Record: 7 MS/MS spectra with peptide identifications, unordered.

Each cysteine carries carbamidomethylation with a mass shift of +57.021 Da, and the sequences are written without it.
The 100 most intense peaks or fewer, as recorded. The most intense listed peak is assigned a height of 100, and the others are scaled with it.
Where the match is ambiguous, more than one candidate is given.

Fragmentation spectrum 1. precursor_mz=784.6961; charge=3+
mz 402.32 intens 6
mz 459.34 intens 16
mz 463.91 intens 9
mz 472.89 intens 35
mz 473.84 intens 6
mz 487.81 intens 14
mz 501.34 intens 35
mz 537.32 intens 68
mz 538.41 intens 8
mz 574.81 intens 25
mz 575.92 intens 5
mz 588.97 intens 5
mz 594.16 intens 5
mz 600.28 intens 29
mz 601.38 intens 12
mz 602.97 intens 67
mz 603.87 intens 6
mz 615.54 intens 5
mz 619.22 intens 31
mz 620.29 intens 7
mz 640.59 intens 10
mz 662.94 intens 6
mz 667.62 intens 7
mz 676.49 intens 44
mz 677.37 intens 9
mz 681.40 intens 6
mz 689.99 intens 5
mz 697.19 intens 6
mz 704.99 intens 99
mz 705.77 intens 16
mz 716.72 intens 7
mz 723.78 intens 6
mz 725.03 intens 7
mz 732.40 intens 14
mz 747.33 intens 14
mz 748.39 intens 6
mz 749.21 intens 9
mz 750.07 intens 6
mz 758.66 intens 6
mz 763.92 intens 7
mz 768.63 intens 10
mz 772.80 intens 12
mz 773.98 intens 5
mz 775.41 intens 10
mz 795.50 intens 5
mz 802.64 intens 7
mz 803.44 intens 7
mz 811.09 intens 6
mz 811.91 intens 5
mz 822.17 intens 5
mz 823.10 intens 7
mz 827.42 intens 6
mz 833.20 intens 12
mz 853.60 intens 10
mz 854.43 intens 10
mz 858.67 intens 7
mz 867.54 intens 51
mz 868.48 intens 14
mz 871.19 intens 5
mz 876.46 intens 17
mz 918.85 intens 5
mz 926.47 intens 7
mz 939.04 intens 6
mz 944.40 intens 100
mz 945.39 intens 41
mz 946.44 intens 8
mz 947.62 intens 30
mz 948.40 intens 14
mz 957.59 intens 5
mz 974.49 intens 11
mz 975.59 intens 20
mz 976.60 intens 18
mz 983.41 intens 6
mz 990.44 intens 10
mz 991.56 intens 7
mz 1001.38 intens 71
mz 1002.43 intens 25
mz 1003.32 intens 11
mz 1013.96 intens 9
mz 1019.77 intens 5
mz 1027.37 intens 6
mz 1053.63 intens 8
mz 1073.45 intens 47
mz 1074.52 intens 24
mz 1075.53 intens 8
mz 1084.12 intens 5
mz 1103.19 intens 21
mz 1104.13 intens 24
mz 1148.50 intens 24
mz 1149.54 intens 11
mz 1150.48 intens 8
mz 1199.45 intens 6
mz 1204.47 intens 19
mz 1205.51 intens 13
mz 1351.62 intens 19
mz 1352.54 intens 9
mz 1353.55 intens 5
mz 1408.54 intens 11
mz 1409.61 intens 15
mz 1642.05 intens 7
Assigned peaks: y6 = 619.22, y7 = 747.33, y8 = 876.46, y19++ = 1019.77, b4 = 402.32, b15++ = 803.44, b16++ = 867.54, b6-H2O = 600.28, b6-H2O M+1 = 601.38, y6 M+1 = 620.29, y7 M+1 = 748.39
Assignment: SINSESQNVDTSLTEKNDEGGK
Posterior probability: 0.90
Error: -2.5 ppm; Measured neutral mass: 2351.066 Da

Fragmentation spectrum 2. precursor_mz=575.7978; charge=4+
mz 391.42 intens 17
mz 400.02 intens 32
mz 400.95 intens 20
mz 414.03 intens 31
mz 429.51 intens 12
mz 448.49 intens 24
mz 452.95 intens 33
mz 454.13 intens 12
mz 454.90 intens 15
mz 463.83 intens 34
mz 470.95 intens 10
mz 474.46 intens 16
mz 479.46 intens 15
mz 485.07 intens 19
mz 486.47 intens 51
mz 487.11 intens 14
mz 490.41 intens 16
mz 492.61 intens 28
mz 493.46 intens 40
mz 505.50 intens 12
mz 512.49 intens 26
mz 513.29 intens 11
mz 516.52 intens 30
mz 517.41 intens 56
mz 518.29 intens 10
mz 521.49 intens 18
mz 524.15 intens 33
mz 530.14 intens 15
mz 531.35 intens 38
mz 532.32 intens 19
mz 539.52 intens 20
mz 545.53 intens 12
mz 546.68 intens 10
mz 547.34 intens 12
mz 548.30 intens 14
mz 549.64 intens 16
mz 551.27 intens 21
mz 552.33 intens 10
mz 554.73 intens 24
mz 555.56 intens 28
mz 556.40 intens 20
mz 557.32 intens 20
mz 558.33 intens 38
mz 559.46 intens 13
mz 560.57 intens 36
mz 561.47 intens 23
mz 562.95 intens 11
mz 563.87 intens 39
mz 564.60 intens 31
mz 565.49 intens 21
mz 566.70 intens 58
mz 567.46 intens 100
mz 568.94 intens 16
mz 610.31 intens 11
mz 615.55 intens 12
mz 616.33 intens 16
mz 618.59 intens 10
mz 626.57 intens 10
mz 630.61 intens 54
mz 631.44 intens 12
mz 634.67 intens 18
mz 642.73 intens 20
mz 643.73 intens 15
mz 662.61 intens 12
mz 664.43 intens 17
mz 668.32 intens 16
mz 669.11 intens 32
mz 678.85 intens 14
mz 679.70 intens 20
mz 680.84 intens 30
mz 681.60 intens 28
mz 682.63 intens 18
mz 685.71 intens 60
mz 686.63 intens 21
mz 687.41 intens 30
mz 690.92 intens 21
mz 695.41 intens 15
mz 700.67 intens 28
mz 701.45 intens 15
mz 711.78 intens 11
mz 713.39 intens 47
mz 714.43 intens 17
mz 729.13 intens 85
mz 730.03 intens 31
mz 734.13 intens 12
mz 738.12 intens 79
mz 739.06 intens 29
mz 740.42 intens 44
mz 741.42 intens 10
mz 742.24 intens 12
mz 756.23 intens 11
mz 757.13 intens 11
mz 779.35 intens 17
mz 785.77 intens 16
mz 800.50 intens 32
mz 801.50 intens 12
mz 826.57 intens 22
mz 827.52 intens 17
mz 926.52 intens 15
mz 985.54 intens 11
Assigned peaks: y4 = 531.35, y11++ = 630.61, y12++ = 680.84, y13++ = 738.12, b4 = 487.11, b6 = 713.39, b7 = 826.57, b6 M+1 = 714.43
Assignment: YGHELLINTLLENGSDPMKR
Posterior probability: 0.99
Error: -0.4 ppm; Measured neutral mass: 2299.162 Da

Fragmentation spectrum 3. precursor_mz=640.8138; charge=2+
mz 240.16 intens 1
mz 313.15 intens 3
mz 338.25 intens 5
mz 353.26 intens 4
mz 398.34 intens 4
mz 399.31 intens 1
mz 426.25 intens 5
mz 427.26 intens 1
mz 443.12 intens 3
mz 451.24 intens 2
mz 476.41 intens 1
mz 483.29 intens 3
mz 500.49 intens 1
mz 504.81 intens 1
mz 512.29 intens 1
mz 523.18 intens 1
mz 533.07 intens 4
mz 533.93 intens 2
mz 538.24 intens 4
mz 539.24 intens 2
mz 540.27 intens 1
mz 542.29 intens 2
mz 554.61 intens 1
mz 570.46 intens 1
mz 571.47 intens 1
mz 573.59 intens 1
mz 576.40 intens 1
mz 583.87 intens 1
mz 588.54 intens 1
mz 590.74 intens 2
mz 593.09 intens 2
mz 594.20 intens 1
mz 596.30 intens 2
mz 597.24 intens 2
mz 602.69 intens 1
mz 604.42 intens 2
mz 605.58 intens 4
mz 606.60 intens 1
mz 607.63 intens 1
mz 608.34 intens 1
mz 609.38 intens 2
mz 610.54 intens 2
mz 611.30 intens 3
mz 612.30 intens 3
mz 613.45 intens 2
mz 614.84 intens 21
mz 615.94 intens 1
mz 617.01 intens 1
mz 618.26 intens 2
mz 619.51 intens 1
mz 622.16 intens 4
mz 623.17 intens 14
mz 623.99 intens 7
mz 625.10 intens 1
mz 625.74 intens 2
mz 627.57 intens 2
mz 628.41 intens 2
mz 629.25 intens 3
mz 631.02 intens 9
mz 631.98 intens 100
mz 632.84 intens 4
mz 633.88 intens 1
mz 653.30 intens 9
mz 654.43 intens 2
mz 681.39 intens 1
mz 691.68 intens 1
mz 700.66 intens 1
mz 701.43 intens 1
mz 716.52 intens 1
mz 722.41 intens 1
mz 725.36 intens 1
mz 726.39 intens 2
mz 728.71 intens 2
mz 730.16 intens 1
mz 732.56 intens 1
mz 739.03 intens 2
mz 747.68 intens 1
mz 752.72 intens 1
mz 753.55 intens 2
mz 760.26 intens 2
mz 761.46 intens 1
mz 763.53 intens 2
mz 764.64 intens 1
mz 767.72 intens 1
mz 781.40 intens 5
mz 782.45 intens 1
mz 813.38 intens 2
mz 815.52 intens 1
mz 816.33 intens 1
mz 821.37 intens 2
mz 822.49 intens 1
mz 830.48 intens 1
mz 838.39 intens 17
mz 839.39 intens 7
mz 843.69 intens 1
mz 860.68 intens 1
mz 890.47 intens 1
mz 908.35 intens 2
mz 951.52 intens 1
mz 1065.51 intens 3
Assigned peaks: y2 = 338.25, y4 = 538.24, y5 = 653.30, y6 = 781.40, y7 = 838.39, y10 = 1065.51, b5 = 443.12, b7 = 628.41, y7-NH3 = 821.37, b4-NH3 = 313.15, b5-NH3 = 426.25, b6-NH3 = 483.29, b7-NH3 = 611.30, precursor-H2O++ = 631.98, b5-NH3 M+1 = 427.26, y4 M+1 = 539.24, y5 M+1 = 654.43, y6 M+1 = 782.45, y7-NH3 M+1 = 822.49, y7 M+1 = 839.39
Assignment: QSGGLGQDSLYR
Posterior probability: 0.99
Error: -2.1 ppm; Measured neutral mass: 1279.613 Da

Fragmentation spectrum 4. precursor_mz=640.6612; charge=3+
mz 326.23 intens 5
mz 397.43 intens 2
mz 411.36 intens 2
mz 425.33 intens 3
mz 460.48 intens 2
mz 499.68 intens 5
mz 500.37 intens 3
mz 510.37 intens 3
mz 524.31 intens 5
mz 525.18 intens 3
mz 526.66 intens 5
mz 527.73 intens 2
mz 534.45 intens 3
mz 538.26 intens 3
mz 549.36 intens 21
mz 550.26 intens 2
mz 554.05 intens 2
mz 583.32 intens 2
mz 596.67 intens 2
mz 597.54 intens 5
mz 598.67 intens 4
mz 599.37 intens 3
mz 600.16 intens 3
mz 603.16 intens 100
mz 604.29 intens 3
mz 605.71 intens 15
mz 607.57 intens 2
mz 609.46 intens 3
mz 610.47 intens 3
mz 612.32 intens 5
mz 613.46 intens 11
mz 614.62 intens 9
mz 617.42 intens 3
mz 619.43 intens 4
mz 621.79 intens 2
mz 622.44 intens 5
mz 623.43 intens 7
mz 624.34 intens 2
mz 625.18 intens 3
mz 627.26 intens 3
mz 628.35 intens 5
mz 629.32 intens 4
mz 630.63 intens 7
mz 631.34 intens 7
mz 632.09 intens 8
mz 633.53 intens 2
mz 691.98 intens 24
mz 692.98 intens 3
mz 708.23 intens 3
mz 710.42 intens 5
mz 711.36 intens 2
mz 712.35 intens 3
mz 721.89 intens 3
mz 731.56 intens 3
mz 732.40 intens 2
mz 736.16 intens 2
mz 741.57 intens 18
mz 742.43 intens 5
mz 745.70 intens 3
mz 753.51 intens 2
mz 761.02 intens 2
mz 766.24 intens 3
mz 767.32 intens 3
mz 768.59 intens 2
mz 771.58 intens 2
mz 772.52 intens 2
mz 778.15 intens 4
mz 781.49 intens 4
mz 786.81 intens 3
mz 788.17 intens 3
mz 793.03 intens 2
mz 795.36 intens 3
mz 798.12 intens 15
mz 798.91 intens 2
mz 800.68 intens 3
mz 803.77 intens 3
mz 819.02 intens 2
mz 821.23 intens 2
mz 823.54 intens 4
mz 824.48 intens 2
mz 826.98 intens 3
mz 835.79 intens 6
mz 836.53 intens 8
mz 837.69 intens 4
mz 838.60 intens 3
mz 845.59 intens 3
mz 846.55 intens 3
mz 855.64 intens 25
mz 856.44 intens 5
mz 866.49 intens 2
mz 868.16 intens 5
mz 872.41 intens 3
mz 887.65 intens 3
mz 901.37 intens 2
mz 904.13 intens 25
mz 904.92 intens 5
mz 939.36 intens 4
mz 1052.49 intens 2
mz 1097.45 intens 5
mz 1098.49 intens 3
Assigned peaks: y6 = 712.35, y7 = 872.41, y9 = 1097.45, y9++ = 549.36, y11++ = 691.98, y12++ = 741.57, y13++ = 798.12, y14++ = 855.64, y15++ = 904.13, y15+++ = 603.16, b3 = 326.23, b5 = 538.26, b7 = 823.54, b7 M+1 = 824.48, y9 M+1 = 1098.49
Assignment: IPDLVVWPQCHDDVVK
Posterior probability: 0.99
Error: +0.3 ppm; Measured neutral mass: 1918.962 Da

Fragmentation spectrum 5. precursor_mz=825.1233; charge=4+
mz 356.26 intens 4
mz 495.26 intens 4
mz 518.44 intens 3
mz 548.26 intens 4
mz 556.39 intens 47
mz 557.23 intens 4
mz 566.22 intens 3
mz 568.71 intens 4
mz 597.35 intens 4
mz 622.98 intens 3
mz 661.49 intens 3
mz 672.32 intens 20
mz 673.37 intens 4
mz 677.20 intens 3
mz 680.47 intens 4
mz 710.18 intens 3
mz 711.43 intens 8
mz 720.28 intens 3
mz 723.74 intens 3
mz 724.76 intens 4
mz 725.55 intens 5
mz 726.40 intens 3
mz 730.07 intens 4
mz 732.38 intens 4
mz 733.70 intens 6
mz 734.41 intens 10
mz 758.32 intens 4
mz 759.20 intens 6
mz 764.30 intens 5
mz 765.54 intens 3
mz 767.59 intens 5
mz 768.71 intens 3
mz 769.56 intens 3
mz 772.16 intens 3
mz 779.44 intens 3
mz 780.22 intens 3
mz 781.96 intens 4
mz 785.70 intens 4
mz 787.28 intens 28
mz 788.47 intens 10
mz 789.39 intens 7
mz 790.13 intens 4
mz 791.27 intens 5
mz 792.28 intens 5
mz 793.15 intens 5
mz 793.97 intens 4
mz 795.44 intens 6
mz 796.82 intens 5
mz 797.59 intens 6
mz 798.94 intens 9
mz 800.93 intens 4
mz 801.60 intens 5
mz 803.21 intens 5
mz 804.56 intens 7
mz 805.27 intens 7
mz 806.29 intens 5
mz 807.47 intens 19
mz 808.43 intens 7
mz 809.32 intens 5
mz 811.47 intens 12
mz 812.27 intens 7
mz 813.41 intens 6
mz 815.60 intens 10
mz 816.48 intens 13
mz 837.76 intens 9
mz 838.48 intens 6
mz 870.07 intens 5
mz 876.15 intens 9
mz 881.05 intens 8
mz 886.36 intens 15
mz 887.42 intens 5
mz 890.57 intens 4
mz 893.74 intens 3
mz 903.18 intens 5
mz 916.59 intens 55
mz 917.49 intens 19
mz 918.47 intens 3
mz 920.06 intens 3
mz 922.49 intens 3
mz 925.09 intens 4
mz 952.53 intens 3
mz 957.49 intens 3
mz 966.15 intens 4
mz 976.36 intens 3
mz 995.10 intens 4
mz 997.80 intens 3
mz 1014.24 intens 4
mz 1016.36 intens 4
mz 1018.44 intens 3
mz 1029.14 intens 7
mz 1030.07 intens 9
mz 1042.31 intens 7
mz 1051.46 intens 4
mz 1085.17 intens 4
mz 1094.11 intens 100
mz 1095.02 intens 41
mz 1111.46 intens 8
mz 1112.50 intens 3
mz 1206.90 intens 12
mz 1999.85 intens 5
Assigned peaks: y6 = 672.32, y7 = 787.28, y8 = 886.36, y10 = 1111.46, y10++ = 556.39, b15++ = 881.05, b16++ = 916.59, b19++ = 1094.11, b21++ = 1206.90, b22+++ = 837.76, b23+++ = 876.15, b21-H2O+++ or b21-NH3+++ = 798.94, y6 M+1 = 673.37, y7 M+1 = 788.47, y8 M+1 = 887.42, y10 M+1 = 1112.50
Assignment: RRGYDEEETPETPEAAPEEPQVDPEEAAR
Posterior probability: 0.90
Error: -2.0 ppm; Measured neutral mass: 3296.464 Da

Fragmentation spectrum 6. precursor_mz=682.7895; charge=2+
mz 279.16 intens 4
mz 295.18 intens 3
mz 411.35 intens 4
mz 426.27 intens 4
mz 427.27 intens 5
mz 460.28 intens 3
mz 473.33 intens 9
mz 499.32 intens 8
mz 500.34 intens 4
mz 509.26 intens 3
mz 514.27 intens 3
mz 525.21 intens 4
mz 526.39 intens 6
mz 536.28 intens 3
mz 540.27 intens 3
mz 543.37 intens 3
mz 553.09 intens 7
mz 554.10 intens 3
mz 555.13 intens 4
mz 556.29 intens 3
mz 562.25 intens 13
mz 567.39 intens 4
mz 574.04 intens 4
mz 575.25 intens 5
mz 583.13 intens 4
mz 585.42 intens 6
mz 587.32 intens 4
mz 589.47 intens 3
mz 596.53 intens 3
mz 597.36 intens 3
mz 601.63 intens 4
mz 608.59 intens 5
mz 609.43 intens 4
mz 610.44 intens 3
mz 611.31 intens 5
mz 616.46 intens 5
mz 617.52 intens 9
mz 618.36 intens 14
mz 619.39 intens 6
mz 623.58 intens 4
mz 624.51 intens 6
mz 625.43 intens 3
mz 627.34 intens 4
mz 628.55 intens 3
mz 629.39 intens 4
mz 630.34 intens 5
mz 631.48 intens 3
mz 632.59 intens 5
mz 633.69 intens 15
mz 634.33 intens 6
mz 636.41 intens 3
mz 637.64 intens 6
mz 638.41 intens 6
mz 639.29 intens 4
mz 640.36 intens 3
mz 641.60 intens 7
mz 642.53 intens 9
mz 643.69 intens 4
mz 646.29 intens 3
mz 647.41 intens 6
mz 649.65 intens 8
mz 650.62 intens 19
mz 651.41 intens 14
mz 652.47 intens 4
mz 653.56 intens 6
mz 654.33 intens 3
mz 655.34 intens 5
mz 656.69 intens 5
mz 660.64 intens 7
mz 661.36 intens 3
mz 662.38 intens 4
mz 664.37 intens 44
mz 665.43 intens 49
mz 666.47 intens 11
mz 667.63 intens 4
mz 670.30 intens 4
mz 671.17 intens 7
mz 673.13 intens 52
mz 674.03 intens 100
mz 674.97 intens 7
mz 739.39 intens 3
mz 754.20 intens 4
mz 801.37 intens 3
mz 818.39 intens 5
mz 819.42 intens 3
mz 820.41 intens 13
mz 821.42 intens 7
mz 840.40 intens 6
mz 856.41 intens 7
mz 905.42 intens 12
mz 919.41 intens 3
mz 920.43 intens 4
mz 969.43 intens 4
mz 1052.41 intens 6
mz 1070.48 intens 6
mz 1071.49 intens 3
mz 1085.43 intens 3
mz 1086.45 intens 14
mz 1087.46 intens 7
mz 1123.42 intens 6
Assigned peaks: y3 = 411.35, y4 = 540.27, y5 = 611.31, y6 = 739.39, y7 = 840.40, y8 = 969.43, y9 = 1070.48, b2 = 295.18, b4 = 525.21, b6 = 754.20, precursor-H2O++ = 674.03, y9 M+1 = 1071.49
Assignment: M[Oxidation]M[Oxidation]TETQAEYTK
Posterior probability: 0.99
Error: +0.6 ppm; Measured neutral mass: 1363.564 Da

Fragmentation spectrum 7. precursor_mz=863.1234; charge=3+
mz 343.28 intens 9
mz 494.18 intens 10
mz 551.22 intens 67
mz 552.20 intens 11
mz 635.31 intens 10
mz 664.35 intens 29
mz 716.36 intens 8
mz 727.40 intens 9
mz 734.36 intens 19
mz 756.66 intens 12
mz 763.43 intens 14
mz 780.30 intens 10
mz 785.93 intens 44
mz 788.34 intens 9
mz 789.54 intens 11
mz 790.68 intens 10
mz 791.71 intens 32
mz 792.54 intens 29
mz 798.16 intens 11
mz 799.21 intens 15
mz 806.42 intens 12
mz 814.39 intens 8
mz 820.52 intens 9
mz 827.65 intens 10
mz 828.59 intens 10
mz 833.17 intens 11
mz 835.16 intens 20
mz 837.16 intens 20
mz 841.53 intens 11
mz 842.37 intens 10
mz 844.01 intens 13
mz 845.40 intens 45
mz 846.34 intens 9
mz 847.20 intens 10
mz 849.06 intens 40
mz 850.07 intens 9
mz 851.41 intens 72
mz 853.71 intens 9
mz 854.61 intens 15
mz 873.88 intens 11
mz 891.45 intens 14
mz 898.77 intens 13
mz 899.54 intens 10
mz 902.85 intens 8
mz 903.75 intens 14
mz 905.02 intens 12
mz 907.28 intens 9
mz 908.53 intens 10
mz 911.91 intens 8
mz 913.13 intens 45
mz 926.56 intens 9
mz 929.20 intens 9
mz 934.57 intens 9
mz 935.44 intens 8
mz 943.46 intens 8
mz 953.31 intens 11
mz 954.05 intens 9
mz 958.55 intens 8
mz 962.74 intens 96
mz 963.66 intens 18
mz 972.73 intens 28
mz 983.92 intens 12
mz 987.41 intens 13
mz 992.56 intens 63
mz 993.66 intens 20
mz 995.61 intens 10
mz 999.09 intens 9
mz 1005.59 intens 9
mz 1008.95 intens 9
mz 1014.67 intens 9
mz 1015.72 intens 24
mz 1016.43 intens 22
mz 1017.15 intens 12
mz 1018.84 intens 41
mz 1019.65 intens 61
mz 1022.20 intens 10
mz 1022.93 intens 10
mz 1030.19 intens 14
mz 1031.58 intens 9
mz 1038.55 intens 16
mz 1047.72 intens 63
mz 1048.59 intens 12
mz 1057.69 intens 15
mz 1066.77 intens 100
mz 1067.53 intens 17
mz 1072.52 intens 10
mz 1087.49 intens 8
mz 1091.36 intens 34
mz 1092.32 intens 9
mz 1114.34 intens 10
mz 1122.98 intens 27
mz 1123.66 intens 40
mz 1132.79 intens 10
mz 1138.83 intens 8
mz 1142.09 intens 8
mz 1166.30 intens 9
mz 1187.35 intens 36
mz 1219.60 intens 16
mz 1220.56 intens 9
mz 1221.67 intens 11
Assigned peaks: y4 = 494.18, y5 = 551.22, y6 = 664.35, y7 = 763.43, y8 = 891.45, y13++ = 727.40, y17++ = 972.73, y19++ = 1066.77, y21++ = 1187.35, b3 = 343.28, b9 = 1005.59, b16++ = 913.13, b17++ = 962.74, b18++ = 1018.84, b19++ = 1047.72, b20++ = 1091.36, y5 M+1 = 552.20
Assignment: DVQITSFTLELQHALQVIGSTMR
Posterior probability: 0.99
Error: +0.3 ppm; Measured neutral mass: 2586.348 Da

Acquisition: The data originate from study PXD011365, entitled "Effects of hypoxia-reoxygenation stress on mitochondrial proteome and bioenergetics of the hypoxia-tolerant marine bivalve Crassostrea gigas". The specimen is from Magallana gigas. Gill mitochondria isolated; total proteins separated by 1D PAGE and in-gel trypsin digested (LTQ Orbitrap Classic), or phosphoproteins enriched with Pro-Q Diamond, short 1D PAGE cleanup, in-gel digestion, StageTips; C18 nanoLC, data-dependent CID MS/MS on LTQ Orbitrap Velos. Protease: trypsin. Fragment masses are of low resolution, good to about 0.5 m/z.